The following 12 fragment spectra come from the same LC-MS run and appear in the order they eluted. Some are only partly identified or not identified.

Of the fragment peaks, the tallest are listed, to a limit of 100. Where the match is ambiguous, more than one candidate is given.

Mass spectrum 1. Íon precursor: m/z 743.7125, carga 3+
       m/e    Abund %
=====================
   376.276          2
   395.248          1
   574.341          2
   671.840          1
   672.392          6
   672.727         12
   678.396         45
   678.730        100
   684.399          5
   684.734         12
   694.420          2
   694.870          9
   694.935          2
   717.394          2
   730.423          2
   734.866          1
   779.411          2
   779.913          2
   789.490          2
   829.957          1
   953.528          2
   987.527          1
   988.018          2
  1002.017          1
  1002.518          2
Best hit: (tmt)-SK(tmt)DES(ph)K(tmt)DES(ph)K(tmt)
Posterior probability: 90%
Mods: a TMT 6/10/11-plex tag on the N-terminus, a TMT 6/10/11-plex tag on K2, phosphorylation on S5, a TMT 6/10/11-plex tag on K6, phosphorylation on S9 and a TMT 6/10/11-plex tag on K10; Precursor error: +0.3 ppm; Intensity explained: 6%; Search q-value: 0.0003; From protein: Heat shock protein 86 family protein (PF3D7_0708500, Q8IC04); Residues: 590-599; Measured neutral mass: 2228.116 Da
Labelled peaks:
  376.28 y1
  395.25 b3(2+)
  574.34 y3-H3PO4
  671.84 y7-H3PO4(2+)
  730.42 b7-H3PO4(2+)
  779.41 b7(2+)
  779.91 b7(2+)+i
  789.49 b3

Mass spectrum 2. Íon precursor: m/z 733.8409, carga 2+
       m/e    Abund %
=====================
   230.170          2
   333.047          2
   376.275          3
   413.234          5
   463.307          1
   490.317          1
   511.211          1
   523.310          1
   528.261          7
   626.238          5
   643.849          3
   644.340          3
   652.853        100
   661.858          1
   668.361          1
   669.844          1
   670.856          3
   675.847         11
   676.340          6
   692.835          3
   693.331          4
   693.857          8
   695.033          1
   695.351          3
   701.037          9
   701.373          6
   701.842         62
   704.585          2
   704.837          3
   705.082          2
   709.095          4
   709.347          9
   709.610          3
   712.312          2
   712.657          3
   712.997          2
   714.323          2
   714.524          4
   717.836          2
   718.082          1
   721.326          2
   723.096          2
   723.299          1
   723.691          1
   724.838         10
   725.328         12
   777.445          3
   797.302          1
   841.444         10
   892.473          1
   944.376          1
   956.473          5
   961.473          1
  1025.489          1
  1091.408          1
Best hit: (tmt)-NS(ph)DNGFM(ox)K(tmt)
Posterior probability: 99%
Mods: a TMT 6/10/11-plex tag on the N-terminus, phosphorylation on S2, oxidation on M7 and a TMT 6/10/11-plex tag on K8; Precursor error: -0.4 ppm; Intensity explained: 38%; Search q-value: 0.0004; From protein: Uncharacterized protein (PF3D7_1443100, Q8IL40); Residues: 396-403; Measured neutral mass: 1465.667 Da
Labelled peaks:
  230.17 tag ion
  376.28 y1
  413.23 b2-H3PO4
  511.21 b2
  523.31 y2
  528.26 b3-H3PO4
  626.24 b3
  701.84 prec-CH4SO(2+)
  724.84 prec-H2O(2+)
  725.33 prec-NH3(2+)
  777.45 y5-CH4SO
  797.30 b5
  841.44 y5
  892.47 y6-CH4SO
  944.38 b6
  956.47 y6
  1025.49 y7-H3PO4
  1091.41 b7

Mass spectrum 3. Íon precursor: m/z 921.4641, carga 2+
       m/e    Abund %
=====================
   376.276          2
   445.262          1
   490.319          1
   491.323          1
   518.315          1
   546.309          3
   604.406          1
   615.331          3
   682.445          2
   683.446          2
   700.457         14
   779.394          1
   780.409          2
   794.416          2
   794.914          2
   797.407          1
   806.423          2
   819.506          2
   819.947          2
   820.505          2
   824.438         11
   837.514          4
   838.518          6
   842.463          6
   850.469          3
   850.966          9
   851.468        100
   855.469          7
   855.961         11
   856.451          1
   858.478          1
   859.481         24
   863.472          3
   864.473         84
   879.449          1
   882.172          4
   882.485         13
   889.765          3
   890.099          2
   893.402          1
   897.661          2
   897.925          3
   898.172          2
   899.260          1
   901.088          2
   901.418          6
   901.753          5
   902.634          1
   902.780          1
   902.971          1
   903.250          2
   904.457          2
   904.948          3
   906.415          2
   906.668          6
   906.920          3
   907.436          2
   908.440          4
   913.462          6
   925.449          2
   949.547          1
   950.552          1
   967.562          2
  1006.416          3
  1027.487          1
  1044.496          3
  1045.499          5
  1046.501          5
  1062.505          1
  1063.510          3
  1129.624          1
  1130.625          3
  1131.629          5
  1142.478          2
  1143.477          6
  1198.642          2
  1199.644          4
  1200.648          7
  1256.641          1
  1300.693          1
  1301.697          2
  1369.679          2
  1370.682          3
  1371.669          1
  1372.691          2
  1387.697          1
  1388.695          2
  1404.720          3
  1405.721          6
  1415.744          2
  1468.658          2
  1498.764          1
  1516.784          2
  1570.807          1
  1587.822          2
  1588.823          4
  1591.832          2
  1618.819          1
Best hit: (tmt)-TNTS(ph)YEHPLNK(tmt)
Posterior probability: 90%
Mods: a TMT 6/10/11-plex tag on the N-terminus, phosphorylation on S4 and a TMT 6/10/11-plex tag on K11; Precursor error: +0.6 ppm; Intensity explained: 9%; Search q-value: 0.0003; From protein: Major facilitator superfamily-related transporter, putative (PF3D7_0614300, C6KSY4); Residues: 395-405; Measured neutral mass: 1840.914 Da
Labelled peaks:
  376.28 y1
  445.26 b2
  490.32 y2
  518.32 a3
  546.31 b3
  615.33 b4-H3PO4
  682.45 y4-H2O
  700.46 y4
  837.51 y5
  907.44 b6-H3PO4
  1044.50 b7-H3PO4
  1129.62 y7
  1142.48 b7
  1198.64 y8-H3PO4

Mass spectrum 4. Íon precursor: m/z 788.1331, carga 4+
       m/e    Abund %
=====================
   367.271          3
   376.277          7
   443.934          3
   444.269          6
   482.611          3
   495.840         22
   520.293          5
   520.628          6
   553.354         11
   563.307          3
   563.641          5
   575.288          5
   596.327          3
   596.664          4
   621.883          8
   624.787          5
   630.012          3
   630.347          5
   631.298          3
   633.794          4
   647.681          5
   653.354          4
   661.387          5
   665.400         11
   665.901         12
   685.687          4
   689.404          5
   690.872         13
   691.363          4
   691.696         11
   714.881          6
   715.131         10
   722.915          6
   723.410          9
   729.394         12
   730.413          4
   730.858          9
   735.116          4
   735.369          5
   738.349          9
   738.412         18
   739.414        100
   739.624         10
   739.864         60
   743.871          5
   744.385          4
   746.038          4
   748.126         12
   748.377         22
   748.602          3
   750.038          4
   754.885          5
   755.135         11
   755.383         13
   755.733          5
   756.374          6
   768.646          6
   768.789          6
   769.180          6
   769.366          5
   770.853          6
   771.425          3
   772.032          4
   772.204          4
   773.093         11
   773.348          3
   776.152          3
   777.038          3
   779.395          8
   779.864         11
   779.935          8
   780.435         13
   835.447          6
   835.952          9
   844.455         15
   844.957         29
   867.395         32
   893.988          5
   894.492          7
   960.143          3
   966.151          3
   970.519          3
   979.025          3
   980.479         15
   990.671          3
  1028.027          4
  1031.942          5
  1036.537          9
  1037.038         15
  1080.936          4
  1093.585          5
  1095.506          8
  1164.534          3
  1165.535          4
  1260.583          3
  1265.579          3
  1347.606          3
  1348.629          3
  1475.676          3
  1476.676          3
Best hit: (tmt)-DETYEIDS(ph)TVENDSHDGSLK(tmt)K(tmt)
Posterior probability: 75%
Not ruled out: (tmt)-DETYEIDST(ph)VENDSHDGSLK(tmt)K(tmt) (25%)
The doubt is over which residue is modified.
From protein: Pre-mRNA-processing-splicing factor 8, putative (PF3D7_0405400, Q8I1X5); Residues: 844-864; Measured neutral mass: 3148.503 Da
Labelled peaks (best match):
  367.27 y2(2+)
  376.28 y1
  443.93 y8(3+)
  495.84 y5(2+)
  520.29 y10(3+)
  520.63 y10(3+)+i
  553.35 y6(2+)
  563.31 y11(3+)
  563.64 y11(3+)+i
  575.29 b3
  596.33 y12(3+)
  596.66 y12(3+)+i
  621.88 y7(2+)
  630.01 y13(3+)
  630.35 y13(3+)+i
  665.40 y8(2+)
  665.90 y8(2+)+i
  722.92 y9(2+)
  723.41 y9(2+)+i
  738.35 b4
  771.43 y10-NH3(2+)
  779.94 y10(2+)
  780.44 y10(2+)+i
  835.45 y11-H2O(2+)
  835.95 y11-H2O(2+)+i
  844.46 y11(2+)
  844.96 y11(2+)+i
  867.40 b5
  893.99 y12(2+)
  894.49 y12(2+)+i
  979.03 y14-H3PO4(2+)
  980.48 b6
  990.67 y5
  1036.54 y15-H3PO4(2+)
  1037.04 y15-H3PO4(2+)+i
  1095.51 b7
  1164.53 b8-H3PO4
  1165.54 b8-H3PO4+i
  1265.58 b9-H3PO4

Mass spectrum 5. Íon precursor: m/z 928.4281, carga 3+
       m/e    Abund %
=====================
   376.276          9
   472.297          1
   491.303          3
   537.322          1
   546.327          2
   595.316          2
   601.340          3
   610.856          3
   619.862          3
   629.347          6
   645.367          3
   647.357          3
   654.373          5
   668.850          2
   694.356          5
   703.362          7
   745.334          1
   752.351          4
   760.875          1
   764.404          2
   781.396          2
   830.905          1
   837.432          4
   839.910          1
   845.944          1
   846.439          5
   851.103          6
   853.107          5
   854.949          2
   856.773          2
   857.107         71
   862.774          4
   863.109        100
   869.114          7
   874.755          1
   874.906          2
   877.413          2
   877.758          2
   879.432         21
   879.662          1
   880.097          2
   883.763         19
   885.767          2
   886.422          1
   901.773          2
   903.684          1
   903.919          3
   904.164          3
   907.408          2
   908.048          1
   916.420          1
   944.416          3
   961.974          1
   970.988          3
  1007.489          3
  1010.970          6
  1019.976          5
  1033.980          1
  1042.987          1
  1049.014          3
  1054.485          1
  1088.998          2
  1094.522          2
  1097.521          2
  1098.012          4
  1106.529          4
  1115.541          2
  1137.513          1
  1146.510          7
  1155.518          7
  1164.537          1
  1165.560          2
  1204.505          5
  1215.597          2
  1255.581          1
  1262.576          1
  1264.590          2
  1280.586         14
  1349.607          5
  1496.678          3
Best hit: (tmt)-EIEYDQSADS(ph)FSK(tmt)S(ph)SDK(tmt)
Posterior probability: 70%
Not ruled out: (tmt)-EIEYDQSADS(ph)FSK(tmt)SS(ph)DK(tmt) (25%)
The doubt is over which residue is modified.
From protein: DNA polymerase delta subunit 3 (PF3D7_0527600, C0H4G4); Residues: 326-342; Measured neutral mass: 2782.262 Da
Labelled peaks (best match):
  376.28 y1
  472.30 b2
  491.30 y2
  546.33 y6-H3PO4(2+)
  595.32 y6(2+)
  601.34 b3
  619.86 y7-H3PO4(2+)
  647.36 y4-H3PO4
  668.85 y7(2+)
  703.36 y8-H3PO4(2+)
  745.33 y4
  752.35 y8(2+)
  760.88 y9-H3PO4(2+)
  764.40 b4
  839.91 y11-H3PO4(2+)
  879.43 b5
  944.42 y12-NH3(2+)
  970.99 b13-H3PO4(2+)
  1007.49 b6
  1010.97 b13-H2O(2+)
  1019.98 b13(2+)
  1042.99 y14-H3PO4(2+)
  1054.49 b14-H3PO4(2+)
  1094.52 b7
  1098.01 b15-H3PO4(2+)
  1155.52 b16-H3PO4(2+)
  1165.56 b8
  1204.51 b16(2+)
  1262.58 b9-H2O
  1280.59 b9
  1349.61 b10-H3PO4
  1496.68 b11-H3PO4

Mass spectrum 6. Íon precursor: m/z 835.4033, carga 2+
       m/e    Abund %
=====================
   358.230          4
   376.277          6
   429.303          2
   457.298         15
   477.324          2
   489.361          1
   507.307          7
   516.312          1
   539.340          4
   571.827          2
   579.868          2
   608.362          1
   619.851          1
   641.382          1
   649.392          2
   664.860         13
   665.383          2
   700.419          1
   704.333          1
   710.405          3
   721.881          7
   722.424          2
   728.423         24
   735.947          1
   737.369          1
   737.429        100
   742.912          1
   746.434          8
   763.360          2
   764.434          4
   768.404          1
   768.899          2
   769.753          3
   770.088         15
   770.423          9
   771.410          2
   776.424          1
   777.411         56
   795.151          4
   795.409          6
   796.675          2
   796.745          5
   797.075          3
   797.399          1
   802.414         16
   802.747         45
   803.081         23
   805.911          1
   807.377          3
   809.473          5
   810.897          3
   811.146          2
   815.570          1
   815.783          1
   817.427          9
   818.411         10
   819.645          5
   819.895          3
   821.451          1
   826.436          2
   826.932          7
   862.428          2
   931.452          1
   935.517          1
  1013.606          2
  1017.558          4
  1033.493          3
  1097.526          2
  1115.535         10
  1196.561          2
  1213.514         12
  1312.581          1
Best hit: (tmt)-QVPSS(ph)VGS(ph)YK(tmt)
Posterior probability: 90%
Mods: a TMT 6/10/11-plex tag on the N-terminus, phosphorylation on S5, phosphorylation on S8 and a TMT 6/10/11-plex tag on K10; Precursor error: -0.6 ppm; Intensity explained: 15%; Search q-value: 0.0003; From protein: Uncharacterized protein (PF3D7_1142300, Q8IHU2); Residues: 1101-1110; Measured neutral mass: 1668.792 Da
Labelled peaks:
  358.23 b1
  376.28 y1
  429.30 a2
  457.30 b2
  539.34 y2
  608.36 y3-H3PO4
  641.38 b4
  665.38 y4-H3PO4
  710.41 b5-H3PO4
  763.36 y4
  809.47 b6-H3PO4
  862.43 y5
  931.45 y6-H3PO4
  1033.49 b8-H3PO4
  1115.54 y8-H3PO4
  1196.56 b9-H3PO4
  1213.51 y8
  1312.58 y9

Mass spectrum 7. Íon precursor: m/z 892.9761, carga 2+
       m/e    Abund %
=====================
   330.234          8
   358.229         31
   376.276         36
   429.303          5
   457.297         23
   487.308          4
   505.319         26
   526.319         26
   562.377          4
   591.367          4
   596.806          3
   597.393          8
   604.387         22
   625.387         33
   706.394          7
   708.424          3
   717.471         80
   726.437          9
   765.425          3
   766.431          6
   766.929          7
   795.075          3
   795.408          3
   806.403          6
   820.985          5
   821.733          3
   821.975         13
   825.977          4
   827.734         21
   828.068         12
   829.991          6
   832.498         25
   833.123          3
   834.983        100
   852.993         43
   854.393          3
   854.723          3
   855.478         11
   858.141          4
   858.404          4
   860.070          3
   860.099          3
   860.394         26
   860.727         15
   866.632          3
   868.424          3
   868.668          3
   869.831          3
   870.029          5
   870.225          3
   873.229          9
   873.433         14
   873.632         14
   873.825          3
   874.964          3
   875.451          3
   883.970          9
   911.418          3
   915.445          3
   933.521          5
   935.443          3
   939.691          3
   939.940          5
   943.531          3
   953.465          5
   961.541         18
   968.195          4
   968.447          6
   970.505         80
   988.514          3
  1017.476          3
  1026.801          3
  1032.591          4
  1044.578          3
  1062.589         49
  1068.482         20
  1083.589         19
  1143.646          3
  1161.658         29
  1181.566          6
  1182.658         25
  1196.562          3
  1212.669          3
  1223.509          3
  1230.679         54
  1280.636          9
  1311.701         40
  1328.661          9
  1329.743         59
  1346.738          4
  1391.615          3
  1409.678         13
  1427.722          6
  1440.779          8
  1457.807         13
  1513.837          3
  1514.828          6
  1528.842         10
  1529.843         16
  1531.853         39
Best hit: (tmt)-QVS(ph)VTEDIVEK(tmt)
Posterior probability: 99%
Mods: a TMT 6/10/11-plex tag on the N-terminus, phosphorylation on S3 and a TMT 6/10/11-plex tag on K11; Precursor error: +0.1 ppm; Intensity explained: 60%; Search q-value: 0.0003; From protein: Antigen 332, DBL-like protein (PF3D7_1149000, Q8IHN4); Residues: 4496-4506; Measured neutral mass: 1783.938 Da
Labelled peaks:
  330.23 a1
  358.23 b1
  376.28 y1
  429.30 a2
  457.30 b2
  487.31 y2-H2O
  505.32 y2
  526.32 b3-H3PO4
  604.39 y3
  625.39 b4-H3PO4
  717.47 y4
  726.44 b5-H3PO4
  806.40 b5-H2O
  832.50 y5
  855.48 b6-H3PO4
  883.97 prec-H2O(2+)
  935.44 b6-H2O
  943.53 y6-H2O
  961.54 y6
  970.51 b7-H3PO4
  1044.58 y7-H2O
  1062.59 y7
  1068.48 b7
  1083.59 b8-H3PO4
  1143.65 y8-H2O
  1161.66 y8
  1181.57 b8
  1182.66 b9-H3PO4
  1230.68 y9-H3PO4
  1280.64 b9
  1311.70 b10-H3PO4
  1328.66 y9
  1329.74 y10-H3PO4
  1409.68 b10
  1427.72 y10

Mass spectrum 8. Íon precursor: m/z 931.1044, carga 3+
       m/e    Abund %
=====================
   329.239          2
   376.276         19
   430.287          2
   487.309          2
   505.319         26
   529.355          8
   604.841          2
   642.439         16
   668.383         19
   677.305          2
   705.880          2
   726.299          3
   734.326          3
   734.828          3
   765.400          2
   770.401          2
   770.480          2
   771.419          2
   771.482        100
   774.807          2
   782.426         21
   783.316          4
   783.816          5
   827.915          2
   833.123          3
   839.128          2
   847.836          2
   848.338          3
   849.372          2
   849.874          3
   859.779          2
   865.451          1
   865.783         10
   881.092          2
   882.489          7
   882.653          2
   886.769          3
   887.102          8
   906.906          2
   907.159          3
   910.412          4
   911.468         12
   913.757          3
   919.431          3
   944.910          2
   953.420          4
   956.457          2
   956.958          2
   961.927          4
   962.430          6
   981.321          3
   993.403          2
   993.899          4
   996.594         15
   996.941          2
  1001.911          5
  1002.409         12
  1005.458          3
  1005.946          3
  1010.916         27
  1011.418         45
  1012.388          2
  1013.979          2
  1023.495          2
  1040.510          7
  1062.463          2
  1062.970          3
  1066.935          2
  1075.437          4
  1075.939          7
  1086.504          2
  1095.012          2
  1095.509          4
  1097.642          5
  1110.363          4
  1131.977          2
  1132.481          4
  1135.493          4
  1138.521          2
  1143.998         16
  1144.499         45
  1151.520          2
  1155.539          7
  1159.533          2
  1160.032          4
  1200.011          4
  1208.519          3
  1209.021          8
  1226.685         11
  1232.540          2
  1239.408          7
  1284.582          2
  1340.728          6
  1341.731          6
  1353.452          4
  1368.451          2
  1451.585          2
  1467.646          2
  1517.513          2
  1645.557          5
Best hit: (tmt)-VTVLEPQTENS(ph)EDEENYEK(tmt)
Posterior probability: 99%
Mods: a TMT 6/10/11-plex tag on the N-terminus, phosphorylation on S11 and a TMT 6/10/11-plex tag on K19; Precursor error: +0.8 ppm; Intensity explained: 66%; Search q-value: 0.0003; From protein: EMP1 trafficking protein-7 (PTP7, O97336); Residues: 142-160; Measured neutral mass: 2790.291 Da
Labelled peaks:
  329.24 b1
  376.28 y1
  430.29 b2
  487.31 y2-H2O
  505.32 y2
  529.36 b3
  642.44 b4
  668.38 y3
  677.31 y9-H3PO4(2+)
  726.30 y9(2+)
  734.33 y10-H3PO4(2+)
  734.83 y10-H3PO4(2+)+i
  765.40 y4-NH3
  771.48 b5
  774.81 y10-NH3(2+)
  782.43 y4
  783.32 y10(2+)
  783.82 y10(2+)+i
  847.84 y11(2+)
  848.34 y11(2+)+i
  849.37 y12-H3PO4(2+)
  849.87 y12-H3PO4(2+)+i
  911.47 y5
  961.93 y14-H3PO4(2+)
  962.43 y14-H3PO4(2+)+i
  996.59 b7
  1001.91 y14-H2O(2+)
  1002.41 y14-NH3(2+)
  1010.92 y14(2+)
  1011.42 y14(2+)+i
  1040.51 y6
  1075.44 y15(2+)
  1075.94 y15(2+)+i
  1097.64 b8
  1131.98 y16(2+)
  1132.48 y16(2+)+i
  1138.52 y7-NH3
  1155.54 y7
  1226.69 b9
  1284.58 y8
  1340.73 b10
  1341.73 b10+i
  1451.59 y9
  1467.65 y10-H3PO4

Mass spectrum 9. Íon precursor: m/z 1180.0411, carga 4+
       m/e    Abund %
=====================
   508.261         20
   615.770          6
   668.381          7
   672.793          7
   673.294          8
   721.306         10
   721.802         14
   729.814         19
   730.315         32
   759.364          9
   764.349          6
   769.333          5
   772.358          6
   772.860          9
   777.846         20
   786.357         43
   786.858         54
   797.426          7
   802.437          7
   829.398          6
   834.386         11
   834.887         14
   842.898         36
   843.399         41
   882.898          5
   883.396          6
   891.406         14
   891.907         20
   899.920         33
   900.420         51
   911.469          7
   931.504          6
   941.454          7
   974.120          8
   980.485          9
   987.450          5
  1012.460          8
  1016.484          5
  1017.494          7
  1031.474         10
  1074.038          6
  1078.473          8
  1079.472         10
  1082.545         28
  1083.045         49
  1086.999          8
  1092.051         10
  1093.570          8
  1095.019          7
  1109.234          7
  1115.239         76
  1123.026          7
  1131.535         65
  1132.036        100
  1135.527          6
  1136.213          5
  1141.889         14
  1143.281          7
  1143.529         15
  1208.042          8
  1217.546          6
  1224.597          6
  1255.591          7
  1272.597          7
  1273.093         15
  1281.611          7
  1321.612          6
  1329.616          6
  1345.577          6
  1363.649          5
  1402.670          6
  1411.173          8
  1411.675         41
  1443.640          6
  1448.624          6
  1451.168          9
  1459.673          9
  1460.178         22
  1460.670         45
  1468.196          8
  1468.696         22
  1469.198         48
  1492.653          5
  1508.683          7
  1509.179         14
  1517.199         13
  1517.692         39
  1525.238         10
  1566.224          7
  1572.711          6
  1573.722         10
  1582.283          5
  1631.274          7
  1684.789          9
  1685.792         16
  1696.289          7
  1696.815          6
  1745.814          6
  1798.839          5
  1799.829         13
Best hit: (tmt)-YDNHNNNENNLINPYNLEQNNQTFNQHIS(ph)NEYEK(tmt)
Posterior probability: 99%
Mods: a TMT 6/10/11-plex tag on the N-terminus, phosphorylation on S29 and a TMT 6/10/11-plex tag on K34; Precursor error: +0.9 ppm; Intensity explained: 47%; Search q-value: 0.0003; From protein: H(+)-exporting diphosphatase (PF3D7_1235200, Q8I570); Residues: 195-228; Measured neutral mass: 4716.135 Da
Labelled peaks:
  508.26 b2
  615.77 b8(2+)
  668.38 y3
  672.79 b9(2+)
  673.29 b9(2+)+i
  721.31 b10-NH3(2+)
  721.80 b10-NH3(2+)+i
  729.81 b10(2+)
  730.32 b10(2+)+i
  759.36 b4
  777.85 b11-NH3(2+)
  786.36 b11(2+)
  786.86 b11(2+)+i
  797.43 y4
  834.39 b12-NH3(2+)
  834.89 b12-NH3(2+)+i
  842.90 b12(2+)
  843.40 b12(2+)+i
  891.41 b13-NH3(2+)
  891.91 b13-NH3(2+)+i
  899.92 b13(2+)
  900.42 b13(2+)+i
  911.47 y5
  980.49 y6-H3PO4
  987.45 b6
  1078.47 y6
  1079.47 y15-NH3(2+)
  1087.00 b16(2+)
  1093.57 y7-H3PO4
  1273.09 y18(2+)
  1411.17 y21-H3PO4(2+)
  1451.17 y21-H2O(2+)
  1468.20 y22-H3PO4(2+)
  1468.70 y22-H3PO4(2+)+i
  1469.20 y22-H3PO4(2+)+2i
  1508.68 y22-NH3(2+)
  1509.18 y22-NH3(2+)+i
  1573.72 y23(2+)
  1684.79 b12
  1685.79 b12+i
  1798.84 b13
  1799.83 y27-H2O(2+)

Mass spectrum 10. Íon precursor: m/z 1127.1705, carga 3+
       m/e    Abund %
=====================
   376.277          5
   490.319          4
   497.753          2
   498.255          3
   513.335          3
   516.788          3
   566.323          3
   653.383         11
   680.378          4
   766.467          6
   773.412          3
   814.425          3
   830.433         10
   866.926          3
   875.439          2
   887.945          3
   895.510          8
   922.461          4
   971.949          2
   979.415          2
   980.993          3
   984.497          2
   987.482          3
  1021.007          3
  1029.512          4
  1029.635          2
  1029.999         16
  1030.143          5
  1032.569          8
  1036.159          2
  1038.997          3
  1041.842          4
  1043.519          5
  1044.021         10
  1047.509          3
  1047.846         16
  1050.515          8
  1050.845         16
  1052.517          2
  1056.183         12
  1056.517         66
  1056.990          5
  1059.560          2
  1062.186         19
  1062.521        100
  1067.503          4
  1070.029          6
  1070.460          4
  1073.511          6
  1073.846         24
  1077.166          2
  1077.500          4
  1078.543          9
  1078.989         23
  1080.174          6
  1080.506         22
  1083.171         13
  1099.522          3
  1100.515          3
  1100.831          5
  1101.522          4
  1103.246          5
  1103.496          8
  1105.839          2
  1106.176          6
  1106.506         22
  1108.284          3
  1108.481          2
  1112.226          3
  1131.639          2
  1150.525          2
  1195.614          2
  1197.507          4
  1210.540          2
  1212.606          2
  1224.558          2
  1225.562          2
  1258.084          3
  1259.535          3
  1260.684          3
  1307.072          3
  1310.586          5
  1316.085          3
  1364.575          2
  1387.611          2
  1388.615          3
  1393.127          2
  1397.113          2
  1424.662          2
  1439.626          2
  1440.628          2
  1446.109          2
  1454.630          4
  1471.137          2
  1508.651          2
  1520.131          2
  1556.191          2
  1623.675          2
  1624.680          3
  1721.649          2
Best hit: (tmt)-ISS(ph)NINEENIYNEYYDDGM(ox)YNHK(tmt)
Posterior probability: 50%
Not ruled out: (tmt)-IS(ph)SNINEENIYNEYYDDGM(ox)YNHK(tmt) (40%)
The doubt is over which residue is modified.
From protein: J domain-containing protein (PF3D7_1142100, Q8IHU4); Residues: 350-372; Measured neutral mass: 3378.490 Da
Labelled peaks (best match):
  376.28 y1
  497.75 y6(2+)
  513.34 y2
  773.41 y4-NH3
  1067.50 b7
  1105.84 prec-CH4SO(3+)
  1106.18 prec-CH4SO(3+)+i
  1212.61 b9-H3PO4
  1224.56 y8
  1225.56 y8+i
  1310.59 b9
  1387.61 y9
  1388.62 y9+i

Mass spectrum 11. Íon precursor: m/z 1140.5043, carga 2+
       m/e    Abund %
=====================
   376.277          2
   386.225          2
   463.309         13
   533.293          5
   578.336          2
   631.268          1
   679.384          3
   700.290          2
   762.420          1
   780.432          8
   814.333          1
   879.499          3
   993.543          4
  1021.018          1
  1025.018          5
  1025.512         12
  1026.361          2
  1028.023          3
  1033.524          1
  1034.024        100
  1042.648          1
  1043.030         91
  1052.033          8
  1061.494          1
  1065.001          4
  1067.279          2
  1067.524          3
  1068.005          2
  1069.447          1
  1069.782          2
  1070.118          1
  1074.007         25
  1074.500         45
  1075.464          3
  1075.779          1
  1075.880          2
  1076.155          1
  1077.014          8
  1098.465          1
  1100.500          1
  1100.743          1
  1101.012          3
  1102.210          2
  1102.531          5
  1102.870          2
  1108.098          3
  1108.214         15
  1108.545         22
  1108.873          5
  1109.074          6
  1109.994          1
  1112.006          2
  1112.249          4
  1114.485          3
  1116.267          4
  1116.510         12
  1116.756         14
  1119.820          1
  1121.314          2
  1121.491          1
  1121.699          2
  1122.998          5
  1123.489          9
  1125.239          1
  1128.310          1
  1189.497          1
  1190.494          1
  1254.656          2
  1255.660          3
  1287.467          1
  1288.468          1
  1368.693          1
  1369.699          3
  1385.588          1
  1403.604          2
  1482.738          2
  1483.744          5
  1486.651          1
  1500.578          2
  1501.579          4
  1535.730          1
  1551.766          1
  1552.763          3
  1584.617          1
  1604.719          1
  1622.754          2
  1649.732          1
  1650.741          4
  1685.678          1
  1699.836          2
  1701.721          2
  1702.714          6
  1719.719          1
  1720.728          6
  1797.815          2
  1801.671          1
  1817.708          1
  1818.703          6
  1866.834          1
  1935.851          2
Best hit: (tmt)-S(ph)SFS(ph)NNNFNVTTDSK(tmt)
Posterior probability: 65%
Not ruled out: (tmt)-SS(ph)FS(ph)NNNFNVTTDSK(tmt) (20%)
The doubt is over which residue is modified.
From protein: GTPase-activating protein, putative (PF3D7_0804900, Q8IAP4); Residues: 383-397; Measured neutral mass: 2278.994 Da
Labelled peaks (best match):
  376.28 y1
  386.23 b2-H3PO4
  463.31 y2
  533.29 b3-H3PO4
  578.34 y3
  631.27 b3
  679.38 y4
  700.29 b4-H3PO4
  762.42 y5-H2O
  780.43 y5
  814.33 b5-H3PO4
  879.50 y6
  993.54 y7
  1026.36 b6
  1189.50 b8-H3PO4
  1190.49 b8-H3PO4+i
  1254.66 y9
  1287.47 b8
  1288.47 b8+i
  1368.69 y10
  1482.74 y11
  1500.58 b10
  1551.77 y12-H3PO4
  1649.73 y12
  1719.72 b13-H3PO4
  1817.71 b13

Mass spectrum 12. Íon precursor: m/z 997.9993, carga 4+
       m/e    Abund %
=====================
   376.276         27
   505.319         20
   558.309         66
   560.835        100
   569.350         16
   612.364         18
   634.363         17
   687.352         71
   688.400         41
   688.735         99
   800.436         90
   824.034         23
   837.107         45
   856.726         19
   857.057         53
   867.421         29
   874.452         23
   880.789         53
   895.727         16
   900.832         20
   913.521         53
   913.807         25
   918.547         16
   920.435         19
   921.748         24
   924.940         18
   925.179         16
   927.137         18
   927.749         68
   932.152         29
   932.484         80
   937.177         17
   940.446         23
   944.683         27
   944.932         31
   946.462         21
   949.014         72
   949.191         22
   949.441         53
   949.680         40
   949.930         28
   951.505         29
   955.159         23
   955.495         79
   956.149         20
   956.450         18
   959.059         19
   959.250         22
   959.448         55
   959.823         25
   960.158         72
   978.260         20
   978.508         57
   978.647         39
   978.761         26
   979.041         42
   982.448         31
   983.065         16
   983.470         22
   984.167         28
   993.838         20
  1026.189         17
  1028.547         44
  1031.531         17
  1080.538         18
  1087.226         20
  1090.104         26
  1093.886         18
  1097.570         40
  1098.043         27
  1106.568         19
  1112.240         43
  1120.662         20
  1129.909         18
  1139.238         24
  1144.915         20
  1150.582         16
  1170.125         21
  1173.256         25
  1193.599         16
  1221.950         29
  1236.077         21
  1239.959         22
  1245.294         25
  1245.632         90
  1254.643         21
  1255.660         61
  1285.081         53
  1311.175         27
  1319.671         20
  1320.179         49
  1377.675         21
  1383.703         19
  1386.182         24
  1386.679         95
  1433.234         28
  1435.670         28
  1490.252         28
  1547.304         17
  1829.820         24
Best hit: (tmt)-NVDEIIDS(ph)GVEGNC(cam)DVEEK(tmt)LDK(tmt)EEEK(tmt)
Posterior probability: 99%
Mods: a TMT 6/10/11-plex tag on the N-terminus, phosphorylation on S8, carbamidomethylation on C14, a TMT 6/10/11-plex tag on K19, a TMT 6/10/11-plex tag on K22 and a TMT 6/10/11-plex tag on K26; Precursor error: -0.1 ppm; Intensity explained: 27%; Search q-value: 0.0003; Measured neutral mass: 3987.968 Da
Labelled peaks:
  376.28 y1
  505.32 y2
  558.31 b3
  560.84 y5(2+)
  569.35 y8(3+)
  612.36 y9(3+)
  634.36 y3
  687.35 b4
  688.40 y11(3+)
  800.44 b5
  837.11 y15(3+)
  913.52 b6
  932.15 y18(3+)
  932.48 y18(3+)+i
  1028.55 b7
  1097.57 b8-H3PO4
  1120.66 y5
  1311.18 y16-NH3(2+)
  1319.67 y16(2+)
  1320.18 y16(2+)+i
  1386.18 b21-H3PO4(2+)

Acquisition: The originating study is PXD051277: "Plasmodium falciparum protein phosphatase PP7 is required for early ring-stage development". The sample derives from Plasmodium falciparum 3D7. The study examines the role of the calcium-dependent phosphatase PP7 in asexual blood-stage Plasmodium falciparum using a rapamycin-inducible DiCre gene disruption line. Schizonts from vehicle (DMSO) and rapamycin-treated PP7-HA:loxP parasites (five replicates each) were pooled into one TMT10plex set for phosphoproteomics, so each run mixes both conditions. The protein sample was treated with trypsin for digestion. Fragment spectra were generated by CID and measured on Orbitrap Eclipse.